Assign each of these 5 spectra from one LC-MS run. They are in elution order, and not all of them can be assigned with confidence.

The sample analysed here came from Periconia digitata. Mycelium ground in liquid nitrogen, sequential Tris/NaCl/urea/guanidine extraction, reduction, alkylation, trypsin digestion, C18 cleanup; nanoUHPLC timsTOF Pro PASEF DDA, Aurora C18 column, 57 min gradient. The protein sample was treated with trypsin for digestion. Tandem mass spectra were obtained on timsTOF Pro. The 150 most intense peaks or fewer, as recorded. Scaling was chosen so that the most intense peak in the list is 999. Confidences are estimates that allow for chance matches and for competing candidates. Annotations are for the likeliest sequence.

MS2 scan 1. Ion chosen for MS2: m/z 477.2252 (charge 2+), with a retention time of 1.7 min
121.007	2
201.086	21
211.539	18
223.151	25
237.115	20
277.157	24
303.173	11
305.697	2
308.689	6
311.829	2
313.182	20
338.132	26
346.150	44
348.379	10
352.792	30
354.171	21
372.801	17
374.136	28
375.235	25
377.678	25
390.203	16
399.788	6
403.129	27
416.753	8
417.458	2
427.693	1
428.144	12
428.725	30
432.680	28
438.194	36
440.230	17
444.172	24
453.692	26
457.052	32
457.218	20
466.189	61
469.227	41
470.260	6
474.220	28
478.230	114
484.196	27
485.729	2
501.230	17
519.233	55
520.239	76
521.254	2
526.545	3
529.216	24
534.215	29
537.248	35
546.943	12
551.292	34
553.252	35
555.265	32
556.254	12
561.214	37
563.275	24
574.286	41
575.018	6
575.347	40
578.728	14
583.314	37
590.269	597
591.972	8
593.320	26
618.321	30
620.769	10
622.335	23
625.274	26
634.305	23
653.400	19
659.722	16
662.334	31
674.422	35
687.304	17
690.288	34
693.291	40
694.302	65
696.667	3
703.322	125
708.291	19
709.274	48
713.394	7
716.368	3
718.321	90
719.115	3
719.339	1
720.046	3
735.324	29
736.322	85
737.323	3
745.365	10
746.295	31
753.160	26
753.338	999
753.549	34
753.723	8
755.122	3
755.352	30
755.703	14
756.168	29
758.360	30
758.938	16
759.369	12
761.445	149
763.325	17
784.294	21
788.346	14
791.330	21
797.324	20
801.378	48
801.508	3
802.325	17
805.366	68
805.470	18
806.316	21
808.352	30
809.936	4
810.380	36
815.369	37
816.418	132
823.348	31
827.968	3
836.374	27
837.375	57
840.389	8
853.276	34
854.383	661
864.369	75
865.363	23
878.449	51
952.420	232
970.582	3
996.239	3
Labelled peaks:
y3+ +NEK 390.203
y4+ +E 519.233
y5+ +A 590.269
y6+ +Y 753.338
y7+ +T 854.383
y7++ 427.693
y4-H2O+ 501.230
y6-H2O+ 735.324
y6-NH3+ 736.322
y7-H2O+ 836.374
y7-NH3+ 837.375
int. AE 201.086
int. AENE 444.172
y6-NH3+ 13C 737.323
Candidate: VTYAENEK (0.90)
Monoisotopic mass: 952.4502 Da
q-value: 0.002
Species: Periconia digitata

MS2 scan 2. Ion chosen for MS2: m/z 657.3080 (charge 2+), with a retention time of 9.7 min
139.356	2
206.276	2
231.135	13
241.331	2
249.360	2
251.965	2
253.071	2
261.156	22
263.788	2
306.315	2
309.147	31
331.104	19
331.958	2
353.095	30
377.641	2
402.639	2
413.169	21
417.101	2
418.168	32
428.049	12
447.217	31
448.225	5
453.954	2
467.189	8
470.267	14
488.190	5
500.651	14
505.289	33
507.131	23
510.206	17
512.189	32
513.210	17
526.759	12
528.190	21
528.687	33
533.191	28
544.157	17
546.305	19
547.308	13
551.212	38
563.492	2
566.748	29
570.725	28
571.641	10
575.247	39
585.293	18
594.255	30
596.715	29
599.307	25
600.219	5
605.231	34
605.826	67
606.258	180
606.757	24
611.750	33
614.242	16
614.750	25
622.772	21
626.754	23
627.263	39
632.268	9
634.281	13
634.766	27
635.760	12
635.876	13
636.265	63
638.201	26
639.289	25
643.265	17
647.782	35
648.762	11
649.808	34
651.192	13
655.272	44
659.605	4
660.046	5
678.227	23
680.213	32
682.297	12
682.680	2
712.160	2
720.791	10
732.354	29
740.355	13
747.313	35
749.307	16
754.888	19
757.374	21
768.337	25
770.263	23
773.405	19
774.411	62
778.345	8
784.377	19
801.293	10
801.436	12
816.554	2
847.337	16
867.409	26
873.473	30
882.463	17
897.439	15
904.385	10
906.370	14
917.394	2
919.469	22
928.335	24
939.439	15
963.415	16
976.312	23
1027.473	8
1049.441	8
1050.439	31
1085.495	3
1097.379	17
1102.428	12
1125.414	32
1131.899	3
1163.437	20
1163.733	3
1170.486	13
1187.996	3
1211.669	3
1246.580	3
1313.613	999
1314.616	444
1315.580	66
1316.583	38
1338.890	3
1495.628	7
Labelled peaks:
y2+ +NK 261.156
y4+ +GE 447.217
y7+ +NIV 773.405
y10++ +C[Carbamidomethyl]HV 585.293
b6+ 655.272
b7+ +I 768.337
b8+ +V 867.409
b11-H2O++ 575.247
a6+ 627.263
prec+ 1313.613
prec+ 13C 1314.616
Candidate: SGC[Carbamidomethyl]HVNIVGENK (0.35)

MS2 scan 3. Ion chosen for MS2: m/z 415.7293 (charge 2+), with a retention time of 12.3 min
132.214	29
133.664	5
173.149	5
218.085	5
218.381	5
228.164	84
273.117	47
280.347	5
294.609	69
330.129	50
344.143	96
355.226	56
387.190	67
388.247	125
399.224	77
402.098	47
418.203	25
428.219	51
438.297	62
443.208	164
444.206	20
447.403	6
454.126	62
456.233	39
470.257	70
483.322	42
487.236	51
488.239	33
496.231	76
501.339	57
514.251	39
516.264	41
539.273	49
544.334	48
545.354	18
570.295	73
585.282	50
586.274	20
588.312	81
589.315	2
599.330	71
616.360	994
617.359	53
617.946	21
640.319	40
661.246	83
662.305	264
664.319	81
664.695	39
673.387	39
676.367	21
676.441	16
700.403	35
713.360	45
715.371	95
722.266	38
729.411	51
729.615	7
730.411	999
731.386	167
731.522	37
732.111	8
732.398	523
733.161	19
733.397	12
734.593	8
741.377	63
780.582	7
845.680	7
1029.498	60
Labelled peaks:
y4+ 388.247
y5+ +I 501.339
y6+ +D 616.360
y7+ +D 731.386
b3+ +VDD 330.129
b4+ +I 443.208
y6-NH3+ 599.330
int. DDI 344.143
y6+ 13C 617.359
Candidate: VDDIVAAK (0.75)

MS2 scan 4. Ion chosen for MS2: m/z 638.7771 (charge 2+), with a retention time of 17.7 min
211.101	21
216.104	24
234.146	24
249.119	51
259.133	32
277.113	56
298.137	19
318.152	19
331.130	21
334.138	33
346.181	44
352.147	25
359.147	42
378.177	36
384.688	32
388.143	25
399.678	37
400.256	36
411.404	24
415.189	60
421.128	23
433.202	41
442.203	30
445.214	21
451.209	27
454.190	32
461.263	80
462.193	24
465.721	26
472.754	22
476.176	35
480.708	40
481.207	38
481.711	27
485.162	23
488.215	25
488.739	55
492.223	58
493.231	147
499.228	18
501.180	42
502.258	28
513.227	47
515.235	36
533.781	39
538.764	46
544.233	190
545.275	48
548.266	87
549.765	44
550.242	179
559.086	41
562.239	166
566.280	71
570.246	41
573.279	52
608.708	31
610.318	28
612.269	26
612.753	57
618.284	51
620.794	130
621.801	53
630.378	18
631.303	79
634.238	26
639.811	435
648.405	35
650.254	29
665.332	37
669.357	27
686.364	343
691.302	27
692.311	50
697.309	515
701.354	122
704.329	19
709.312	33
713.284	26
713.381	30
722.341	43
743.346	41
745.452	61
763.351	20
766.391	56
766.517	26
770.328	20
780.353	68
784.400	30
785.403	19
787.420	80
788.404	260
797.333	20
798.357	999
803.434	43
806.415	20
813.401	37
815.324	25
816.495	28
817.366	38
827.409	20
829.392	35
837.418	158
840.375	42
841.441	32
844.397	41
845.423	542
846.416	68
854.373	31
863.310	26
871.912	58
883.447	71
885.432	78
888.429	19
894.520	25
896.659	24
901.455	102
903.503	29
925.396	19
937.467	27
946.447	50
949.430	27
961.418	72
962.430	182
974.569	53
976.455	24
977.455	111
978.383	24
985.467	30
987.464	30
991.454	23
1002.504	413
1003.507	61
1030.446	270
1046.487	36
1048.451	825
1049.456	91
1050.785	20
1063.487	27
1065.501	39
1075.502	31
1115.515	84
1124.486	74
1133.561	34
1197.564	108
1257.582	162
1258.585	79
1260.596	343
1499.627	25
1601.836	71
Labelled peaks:
y2+ +SK 234.146
y6+ 550.242
y7+ +F 697.309
y8+ +T 798.357
y8++ 399.678
y9+ +Y 961.418
y10+ +S 1048.451
y8-H2O+ 780.353
y10-H2O+ 1030.446
b3-H2O+ 298.137
b6-H2O+ 709.312
int. SYT-H2O 334.138
int. SYT 352.147
y10+ 13C 1049.456
Candidate: EVSYTFGDSGSK (0.95)
Monoisotopic mass: 1275.5619 Da
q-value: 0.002
Species: Periconia digitata

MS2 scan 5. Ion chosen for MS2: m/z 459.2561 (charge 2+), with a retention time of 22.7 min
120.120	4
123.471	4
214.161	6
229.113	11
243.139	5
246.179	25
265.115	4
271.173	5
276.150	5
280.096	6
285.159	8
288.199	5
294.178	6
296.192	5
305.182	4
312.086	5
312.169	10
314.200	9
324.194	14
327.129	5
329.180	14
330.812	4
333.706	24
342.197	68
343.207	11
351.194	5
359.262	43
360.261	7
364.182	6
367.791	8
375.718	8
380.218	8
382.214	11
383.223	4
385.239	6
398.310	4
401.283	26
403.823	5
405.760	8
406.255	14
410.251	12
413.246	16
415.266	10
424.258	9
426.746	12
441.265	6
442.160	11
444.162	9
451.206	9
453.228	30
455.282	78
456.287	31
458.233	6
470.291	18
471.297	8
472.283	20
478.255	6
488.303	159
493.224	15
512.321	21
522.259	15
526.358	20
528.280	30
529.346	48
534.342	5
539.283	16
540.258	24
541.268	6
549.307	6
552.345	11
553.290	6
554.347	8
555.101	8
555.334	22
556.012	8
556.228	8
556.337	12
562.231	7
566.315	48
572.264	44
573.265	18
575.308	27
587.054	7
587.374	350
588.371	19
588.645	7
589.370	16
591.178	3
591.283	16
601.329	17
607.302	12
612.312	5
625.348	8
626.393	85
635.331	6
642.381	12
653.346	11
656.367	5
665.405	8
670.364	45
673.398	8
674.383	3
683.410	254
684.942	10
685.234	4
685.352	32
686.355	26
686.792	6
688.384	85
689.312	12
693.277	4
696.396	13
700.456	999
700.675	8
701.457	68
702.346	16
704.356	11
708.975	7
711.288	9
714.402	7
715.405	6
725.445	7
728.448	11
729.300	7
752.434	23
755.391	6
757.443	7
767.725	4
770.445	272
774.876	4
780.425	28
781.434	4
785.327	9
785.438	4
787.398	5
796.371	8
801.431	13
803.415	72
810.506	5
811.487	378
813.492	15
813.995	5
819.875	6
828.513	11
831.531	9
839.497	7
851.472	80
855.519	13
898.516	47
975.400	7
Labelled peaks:
y2+ +LR 288.199
y3+ +I 401.283
y4+ +Q 529.346
y5+ +P 626.393
y6+ +G 683.410
y7+ +S 770.445
y2-NH3+ 271.173
y7-H2O+ 752.434
b6-H2O+ 612.312
Candidate: FSGPQILR (0.90)
Monoisotopic mass: 916.5131 Da
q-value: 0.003
Species: Periconia digitata
Probably mixed in: SQLVELVK [z=2] - y2+ 246.179, b3+ 329.180, y3+ 359.262, y4+ 488.303, y5+ 587.374, y6+ 700.456, y7+ 828.513